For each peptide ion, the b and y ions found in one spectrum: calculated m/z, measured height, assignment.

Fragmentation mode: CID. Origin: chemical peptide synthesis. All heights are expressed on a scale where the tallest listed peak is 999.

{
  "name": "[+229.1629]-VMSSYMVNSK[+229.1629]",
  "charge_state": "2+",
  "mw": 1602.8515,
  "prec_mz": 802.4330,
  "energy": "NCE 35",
  "masses": [329.239, 376.276, 460.279, 463.308, 485.765, 529.281, 547.311, 572.797, 577.351, 634.343, 676.419, 807.460, 928.447, 970.523, 1027.515, 1057.555, 1141.558, 1144.587, 1228.590, 1275.627],
  "heights": [490, 569, 410, 280, 20, 60, 270, 20, 749, 390, 450, 150, 599, 450, 639, 519, 260, 749, 210, 999],
  "assignment": ["b1", "y1", "b2", "y2", "y6^2", "y7^2", "b3", "y8^2", "y3", "b4", "y4", "y5", "b6", "y6", "b7", "y7", "b8", "y8", "b9", "y9"]
}

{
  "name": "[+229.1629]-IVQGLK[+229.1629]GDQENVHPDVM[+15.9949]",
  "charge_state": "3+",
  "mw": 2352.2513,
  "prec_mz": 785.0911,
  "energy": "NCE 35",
  "masses": [265.122, 343.254, 414.189, 442.323, 477.201, 549.376, 570.381, 577.887, 614.260, 627.403, 628.764, 635.400, 699.429, 713.329, 740.487, 763.951, 807.393, 820.972, 827.372, 870.506, 939.036, 1084.473, 1269.793],
  "heights": [20, 20, 10, 20, 220, 50, 20, 20, 30, 70, 10, 330, 20, 10, 10, 490, 20, 290, 10, 569, 999, 20, 20],
  "assignment": ["y2", "b1", "y7^2", "b2", "y4", "b6^2", "b3", "b7^2", "y5", "b4", "y11^2", "b8^2", "b9^2", "y6", "b5", "b10^2", "y12^2", "b11^2", "y7", "b12^2", "b13^2", "y9", "b8"]
}

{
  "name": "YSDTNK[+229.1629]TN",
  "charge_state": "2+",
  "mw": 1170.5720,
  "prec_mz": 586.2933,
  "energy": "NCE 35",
  "masses": [234.108, 251.103, 366.130, 403.732, 461.246, 467.177, 469.743, 504.762, 520.267, 581.220, 591.366, 705.409, 806.457, 921.484, 938.478, 1008.516, 1039.526],
  "heights": [230, 140, 150, 70, 699, 320, 410, 190, 999, 50, 150, 360, 330, 300, 739, 40, 120],
  "assignment": ["y2", "b2", "b3", "y5^2", "y6^2", "b4", "b6^2", "y7^2", "b7^2", "b5", "y3", "y4", "y5", "y6", "b6", "y7", "b7"]
}

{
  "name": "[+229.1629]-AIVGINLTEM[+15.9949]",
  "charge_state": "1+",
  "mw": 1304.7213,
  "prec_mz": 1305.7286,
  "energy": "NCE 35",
  "masses": [414.291, 513.360, 570.381, 623.271, 683.465, 793.376, 797.508, 892.444, 910.592, 1005.529, 1011.640, 1140.683],
  "heights": [130, 260, 300, 10, 480, 20, 509, 60, 709, 40, 539, 999],
  "assignment": ["b2", "b3", "b4", "y5", "b5", "y7", "b6", "y8", "b7", "y9", "b8", "b9"]
}

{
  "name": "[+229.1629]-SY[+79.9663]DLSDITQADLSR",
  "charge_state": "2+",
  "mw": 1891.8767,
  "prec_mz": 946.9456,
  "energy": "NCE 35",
  "masses": [317.202, 375.235, 490.262, 560.232, 561.299, 667.333, 675.259, 689.358, 788.343, 790.405, 875.375, 903.489, 990.402, 1018.516, 1103.486, 1105.548, 1204.534, 1218.632, 1332.592, 1333.659, 1403.629, 1518.656, 1576.689, 1631.740, 1718.772],
  "heights": [30, 310, 80, 40, 120, 10, 879, 120, 210, 310, 140, 999, 849, 120, 270, 230, 30, 779, 80, 60, 90, 350, 30, 50, 40],
  "assignment": ["b1", "y3", "y4", "b2", "y5", "y12^2", "b3", "y6", "b4", "y7", "b5", "y8", "b6", "y9", "b7", "y10", "b8", "y11", "b9", "y12", "b10", "b11", "y13", "b12", "b13"]
}

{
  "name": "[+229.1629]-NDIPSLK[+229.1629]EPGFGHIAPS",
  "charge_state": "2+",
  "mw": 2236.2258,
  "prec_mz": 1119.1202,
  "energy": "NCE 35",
  "masses": [344.213, 387.224, 459.240, 572.324, 581.304, 669.377, 678.400, 726.927, 728.373, 755.438, 756.409, 784.935, 785.394, 828.972, 833.462, 857.482, 869.493, 882.447, 890.004, 926.012, 947.517, 982.554, 1011.489, 1018.073, 1066.599, 1226.751, 1355.793, 1368.747, 1481.831, 1509.868, 1568.863, 1656.936, 1665.916, 1713.958, 1779.000, 1894.027],
  "heights": [20, 10, 240, 140, 20, 10, 30, 10, 10, 10, 20, 30, 20, 40, 20, 50, 30, 180, 50, 410, 30, 480, 100, 999, 80, 80, 280, 40, 20, 20, 10, 50, 190, 30, 140, 20],
  "assignment": ["b1", "y4", "b2", "b3", "y6", "b4", "b8^2", "b9^2", "y7", "b10^2", "b5", "y13^2", "y8", "b11^2", "y14^2", "b12^2", "b6", "y9", "y15^2", "b13^2", "y16^2", "b14^2", "y10", "b15^2", "b16^2", "b7", "b8", "y11", "y12", "b10", "y13", "b11", "y14", "b12", "y15", "y16"]
}

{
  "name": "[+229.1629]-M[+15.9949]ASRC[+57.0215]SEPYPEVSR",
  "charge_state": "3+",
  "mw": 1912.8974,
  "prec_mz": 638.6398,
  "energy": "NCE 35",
  "masses": [534.244, 587.315, 612.272, 777.350, 847.431],
  "heights": [999, 333, 333, 666, 999],
  "assignment": ["b7^2", "y5", "y10^2", "b11^2", "y7"]
}

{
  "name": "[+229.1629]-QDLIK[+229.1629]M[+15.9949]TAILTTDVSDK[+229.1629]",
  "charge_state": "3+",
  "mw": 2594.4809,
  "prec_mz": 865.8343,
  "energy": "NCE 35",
  "masses": [358.229, 376.276, 473.256, 491.303, 528.845, 578.335, 586.340, 602.362, 652.886, 677.403, 688.405, 699.424, 744.947, 770.411, 792.430, 801.489, 852.013, 893.478, 902.536, 949.039, 960.050, 994.525, 1009.584, 1053.100, 1056.682, 1062.124, 1107.609, 1110.614, 1119.637, 1220.694, 1291.731],
  "heights": [42, 624, 333, 125, 125, 416, 83, 125, 166, 541, 541, 208, 666, 83, 458, 999, 208, 500, 83, 83, 749, 666, 333, 208, 83, 375, 458, 500, 125, 458, 125],
  "assignment": ["b1", "y1", "b2", "y2", "b5^2", "y3", "b3", "b6^2", "b7^2", "y4", "b8^2", "b4", "b9^2", "y12^2", "y5", "b10^2", "b11^2", "y6", "b12^2", "y13^2", "b13^2", "y7", "b14^2", "b15^2", "b5", "y15^2", "y8", "b16^2", "y16^2", "y9", "y10"]
}

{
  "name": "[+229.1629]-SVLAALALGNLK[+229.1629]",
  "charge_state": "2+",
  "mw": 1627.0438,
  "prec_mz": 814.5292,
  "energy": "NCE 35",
  "masses": [317.202, 376.276, 416.271, 489.360, 529.355, 600.392, 603.403, 660.424, 671.429, 773.508, 784.513, 844.545, 855.550, 957.629, 968.634, 1025.656, 1028.667, 1099.704, 1139.699, 1212.788, 1252.783, 1311.856],
  "heights": [130, 380, 240, 140, 579, 490, 210, 999, 679, 569, 739, 669, 759, 400, 480, 150, 400, 420, 100, 250, 150, 60],
  "assignment": ["b1", "y1", "b2", "y2", "b3", "b4", "y3", "y4", "b5", "y5", "b6", "y6", "b7", "y7", "b8", "b9", "y8", "y9", "b10", "y10", "b11", "y11"]
}

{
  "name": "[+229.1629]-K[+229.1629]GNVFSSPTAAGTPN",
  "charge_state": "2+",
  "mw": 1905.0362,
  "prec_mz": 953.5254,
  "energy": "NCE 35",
  "masses": [459.220, 587.428, 589.850, 688.901, 724.419, 728.357, 758.492, 759.938, 788.448, 815.389, 838.972, 857.561, 902.421, 1004.629, 1091.661, 1178.693, 1376.794, 1447.831, 1518.868, 1676.937],
  "heights": [10, 20, 40, 60, 200, 50, 10, 400, 200, 40, 999, 350, 10, 30, 20, 100, 30, 30, 20, 30],
  "assignment": ["y5", "b1", "b7^2", "b9^2", "b10^2", "y8", "b3", "b11^2", "b12^2", "y9", "b13^2", "b4", "y10", "b5", "b6", "b7", "b9", "b10", "b11", "b13"]
}